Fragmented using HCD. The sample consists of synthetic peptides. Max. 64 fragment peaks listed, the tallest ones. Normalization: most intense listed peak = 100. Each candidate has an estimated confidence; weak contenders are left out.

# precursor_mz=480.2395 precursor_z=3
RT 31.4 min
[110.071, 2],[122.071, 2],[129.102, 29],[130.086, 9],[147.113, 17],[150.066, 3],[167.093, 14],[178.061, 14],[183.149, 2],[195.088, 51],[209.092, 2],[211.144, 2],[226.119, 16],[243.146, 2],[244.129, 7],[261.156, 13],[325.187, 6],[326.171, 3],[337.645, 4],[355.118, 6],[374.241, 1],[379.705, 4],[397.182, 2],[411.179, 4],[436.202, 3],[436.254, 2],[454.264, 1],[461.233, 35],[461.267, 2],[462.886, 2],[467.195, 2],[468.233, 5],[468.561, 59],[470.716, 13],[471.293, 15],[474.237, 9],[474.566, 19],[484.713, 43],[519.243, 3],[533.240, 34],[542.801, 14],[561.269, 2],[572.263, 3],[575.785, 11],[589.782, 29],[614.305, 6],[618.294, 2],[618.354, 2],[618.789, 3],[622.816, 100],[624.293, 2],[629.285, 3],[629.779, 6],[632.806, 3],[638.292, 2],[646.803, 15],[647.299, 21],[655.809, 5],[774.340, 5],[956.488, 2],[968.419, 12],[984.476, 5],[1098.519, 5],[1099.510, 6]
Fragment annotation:
imm H	110.071
y1-H2O	129.102
y1-NH3	130.086
y1	147.113
a2	167.093
b3^2	178.061
PL-CO internal	183.149
b2	195.088
PL internal	211.144
y2-H2O	243.146
y2-NH3	244.129
y2	261.156
PLN internal	325.187
b5^2	337.645
b3	355.118
y3	374.241
b6^2	411.179
y4-NH3	454.264
y10^3	461.233
y7^2	461.267
y4	471.293
prec-H2O^3	474.237
prec-NH3^3	474.566
b7^2	484.713
b8^2	533.240
y8^2	542.801
b9^2	589.782
y9-NH3^2	614.305
y9^2	622.816
b10-NH3^2	638.292
b10^2	646.803
b10^2 13C	647.299
b7	968.419
Best match: GHC[Carbamidomethyl]YRFFPLNK, 0.99
PTMs: carbamidomethylation on C3; Molecular formula: C67H95N19O15S; Calculated mass: 1437.6976 Da; Intensity explained: 75%; Cleavages seen: 10 of 10; Observed mass: 1437.697 Da; Residues the ladder does not order: none